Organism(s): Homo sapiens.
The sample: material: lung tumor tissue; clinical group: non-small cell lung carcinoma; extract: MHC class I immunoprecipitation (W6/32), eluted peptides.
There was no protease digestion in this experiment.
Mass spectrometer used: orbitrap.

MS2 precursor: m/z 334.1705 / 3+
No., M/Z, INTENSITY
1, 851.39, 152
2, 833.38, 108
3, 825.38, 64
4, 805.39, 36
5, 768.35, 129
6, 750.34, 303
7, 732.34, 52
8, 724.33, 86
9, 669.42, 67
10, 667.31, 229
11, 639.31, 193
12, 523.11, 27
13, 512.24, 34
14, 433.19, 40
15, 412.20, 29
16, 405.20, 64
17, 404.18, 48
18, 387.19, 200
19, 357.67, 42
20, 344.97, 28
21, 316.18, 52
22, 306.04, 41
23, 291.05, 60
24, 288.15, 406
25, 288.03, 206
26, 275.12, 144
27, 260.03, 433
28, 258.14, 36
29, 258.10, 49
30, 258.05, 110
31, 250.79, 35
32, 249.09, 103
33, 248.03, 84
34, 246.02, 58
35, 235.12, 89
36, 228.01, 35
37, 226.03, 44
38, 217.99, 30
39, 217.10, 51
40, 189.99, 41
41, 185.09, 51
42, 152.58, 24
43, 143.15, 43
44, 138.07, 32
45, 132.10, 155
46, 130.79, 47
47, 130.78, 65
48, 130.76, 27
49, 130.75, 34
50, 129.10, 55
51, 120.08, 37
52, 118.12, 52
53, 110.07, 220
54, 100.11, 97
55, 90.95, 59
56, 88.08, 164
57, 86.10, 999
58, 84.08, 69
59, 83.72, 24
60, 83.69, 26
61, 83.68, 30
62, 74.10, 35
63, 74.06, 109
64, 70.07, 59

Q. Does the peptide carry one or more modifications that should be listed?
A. No, none.

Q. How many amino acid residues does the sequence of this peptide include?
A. 9 amino acid residues.

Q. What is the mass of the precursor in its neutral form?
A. With 1.00728 as the proton mass, (m/z − 1.00728) × 3 = 999.490 Da.

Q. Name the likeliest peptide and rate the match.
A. HHGTPHTTI
Probability correct: 99%

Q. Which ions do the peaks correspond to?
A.
- 70.07: imm P
- 74.06: imm T
- 86.10: imm L/I
- 110.07: imm H
- 132.10: y1
- 138.07: b2(2+)
- 217.10: b4(2+)
- 275.12: b2
- 405.20: a4
- 433.19: b4
- 512.24: b5-H2O
- 750.34: b7-H2O
- 768.35: b7
- 851.39: b8-H2O

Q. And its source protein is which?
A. Rho guanine nucleotide exchange factor 7 (ARHGEF7, Q14155), residues 628 to 636.

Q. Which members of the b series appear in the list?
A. b2, b4 and b7.

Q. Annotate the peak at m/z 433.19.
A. That's b4 at m/z 433.19, in other words the first 4 residues (HHGT), charge 1+.